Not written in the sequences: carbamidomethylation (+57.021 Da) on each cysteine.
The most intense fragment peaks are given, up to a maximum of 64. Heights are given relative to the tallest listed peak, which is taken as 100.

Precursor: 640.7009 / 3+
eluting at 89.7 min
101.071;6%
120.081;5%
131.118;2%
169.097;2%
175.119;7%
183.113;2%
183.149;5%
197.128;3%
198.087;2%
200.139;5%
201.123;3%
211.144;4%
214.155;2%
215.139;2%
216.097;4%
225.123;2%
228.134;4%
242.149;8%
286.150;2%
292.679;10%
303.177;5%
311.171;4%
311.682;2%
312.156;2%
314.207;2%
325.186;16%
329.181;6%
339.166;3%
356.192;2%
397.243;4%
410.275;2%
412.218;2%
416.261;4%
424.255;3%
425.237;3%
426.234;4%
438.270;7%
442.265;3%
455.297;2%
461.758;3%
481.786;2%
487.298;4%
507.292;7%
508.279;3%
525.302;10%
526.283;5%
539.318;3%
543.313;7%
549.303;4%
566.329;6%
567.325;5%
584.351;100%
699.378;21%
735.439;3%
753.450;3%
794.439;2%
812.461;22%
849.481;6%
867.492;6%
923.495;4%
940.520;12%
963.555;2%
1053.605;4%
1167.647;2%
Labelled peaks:
mz,ion
175.12,y1 +R
303.18,y2 +Q
416.26,y3 +I
487.30,y4 +A
584.35,y5 +P
292.68,y5++
699.38,y6 +D
812.46,y7 +I
940.52,y8 +Q
1053.61,y9 +L
1167.65,y10 +N
216.10,b2 +QS
329.18,b3 +L
442.27,b4 +L
543.31,b5 +T
753.45,b7 +PL
867.49,b8 +N
286.15,y2-NH3
567.33,y5-NH3
923.50,y8-NH3
461.76,y8-H2O++
198.09,b2-H2O
311.17,b3-H2O
312.16,b3-NH3
424.26,b4-H2O
425.24,b4-NH3
525.30,b5-H2O
526.28,b5-NH3
735.44,b7-H2O
849.48,b8-H2O
963.56,b9-NH3
101.07,a1
169.10,int(PA)
183.11,int(SL-H2O)
183.15,int(PL-CO)
197.13,int(LT-H2O)
200.14,int(LN-CO)
201.12,int(SL)
211.14,int(PL)
214.16,int(LQ-CO)
215.14,int(LT)
228.13,int(LN)
242.15,int(LQ)
314.21,int(SLL)
325.19,int(PLN)
356.19,int(NLQ)
426.23,int(TPLN)
438.27,int(PLNL)
566.33,int(PLNLQ)
Proposed peptide: QSLLTPLNLQIDPAIQR (prob. 99%)
PTMs: none
Calculated mass: 1919.0840 Da
Precursor mass error: -1.6 ppm

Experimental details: Biological source: Homo sapiens. Sample conditions: material: saliva; clinical group: healthy; fraction: 6. The data were collected using HCD fragmentation.